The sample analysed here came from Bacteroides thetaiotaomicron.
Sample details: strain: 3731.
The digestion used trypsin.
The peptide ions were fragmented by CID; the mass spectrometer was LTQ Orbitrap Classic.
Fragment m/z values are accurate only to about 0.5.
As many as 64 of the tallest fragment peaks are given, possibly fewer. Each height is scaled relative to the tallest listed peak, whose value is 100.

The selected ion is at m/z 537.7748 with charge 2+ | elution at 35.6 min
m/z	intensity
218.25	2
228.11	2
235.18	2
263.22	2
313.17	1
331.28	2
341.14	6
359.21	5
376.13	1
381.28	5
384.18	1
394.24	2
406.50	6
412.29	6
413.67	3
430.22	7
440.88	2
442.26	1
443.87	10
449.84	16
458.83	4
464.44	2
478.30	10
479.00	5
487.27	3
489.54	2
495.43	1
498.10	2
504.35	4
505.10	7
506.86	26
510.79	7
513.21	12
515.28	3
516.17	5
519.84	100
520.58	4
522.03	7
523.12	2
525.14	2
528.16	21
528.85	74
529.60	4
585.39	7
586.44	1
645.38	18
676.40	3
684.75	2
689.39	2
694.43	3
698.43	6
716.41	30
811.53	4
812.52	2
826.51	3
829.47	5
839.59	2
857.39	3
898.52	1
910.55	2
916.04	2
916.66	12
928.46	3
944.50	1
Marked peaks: 381.28: y3 +YAK; 645.38: y5 +TY; 716.41: y6 +A; 916.66: y8 +SL; 458.83: y8++; 359.21: b4; 430.22: b5 +A; 694.43: b7 +TY; 857.39: b8 +Y; 928.46: b9 +A; 698.43: y6-H2O; 811.53: y7-H2O; 449.84: y8-H2O++; 341.14: b4-H2O; 412.29: b5-H2O; 513.21: b6-H2O; 676.40: b7-H2O; 910.55: b9-H2O; 331.28: a4; 528.85: parent-H2O++
Hits:
#1 GTSLATYYAK | 0.99
Mods: none; Formula: C49H75N11O16; Theoretical neutral mass: 1073.5393 Da; Precursor mass error: -4.0 ppm; Share of listed intensity explained: 44%; Bond coverage: 6 of 9; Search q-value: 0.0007; Precursor neutral mass: 1073.535 Da; Order taken from the database: G1-T2, S3-L4, T6-Y7